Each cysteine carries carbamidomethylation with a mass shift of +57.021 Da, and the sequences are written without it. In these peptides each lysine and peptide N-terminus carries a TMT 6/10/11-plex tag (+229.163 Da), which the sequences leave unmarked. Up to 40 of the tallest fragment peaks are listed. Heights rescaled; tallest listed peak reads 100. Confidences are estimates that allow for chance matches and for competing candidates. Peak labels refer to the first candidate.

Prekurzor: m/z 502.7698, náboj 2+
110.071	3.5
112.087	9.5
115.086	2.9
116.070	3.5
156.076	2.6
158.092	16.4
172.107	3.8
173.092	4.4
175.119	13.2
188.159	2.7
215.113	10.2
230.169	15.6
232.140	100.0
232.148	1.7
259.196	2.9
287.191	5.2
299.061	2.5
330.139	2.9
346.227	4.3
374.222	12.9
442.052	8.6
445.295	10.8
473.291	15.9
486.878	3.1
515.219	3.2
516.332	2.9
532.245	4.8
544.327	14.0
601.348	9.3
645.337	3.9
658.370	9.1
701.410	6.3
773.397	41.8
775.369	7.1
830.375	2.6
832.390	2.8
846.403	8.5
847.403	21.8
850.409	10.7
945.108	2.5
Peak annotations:
m/z 112.087: R-NH3 immonium
m/z 158.092: y1-NH3+
m/z 175.119: y1+
m/z 215.113: y2-NH3+
m/z 230.169: tag ion
m/z 232.140: y2+
m/z 259.196: a1+
m/z 287.191: b1+
m/z 330.139: y3-NH3+
m/z 346.227: a2+
m/z 374.222: b2+
m/z 445.295: a3+
m/z 473.291: b3+
m/z 515.219: y6-NH3+
m/z 516.332: a4+
m/z 532.245: y6+
m/z 544.327: b4+
m/z 601.348: b5+
m/z 658.370: b6+
m/z 773.397: b7+
Sequence: GSVAGGDGR
Confidence in the match: 0.99
Monoisotopic mass: 1003.5250 Da
Precursor error: +0.1 ppm
Matched intensity: 74%
Bonds covered: 8 of 8
Source protein: Uncharacterized protein (CHLRE_17g731001v5, A0A2K3CR03)
Observed mass: 1003.525 Da

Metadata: The analysed material came from Chlamydomonas reinhardtii. Conditions of this sample: method: TMT 6-plex, Q Exactive Plus. Digestion enzyme: trypsin. Fragmentation = HCD.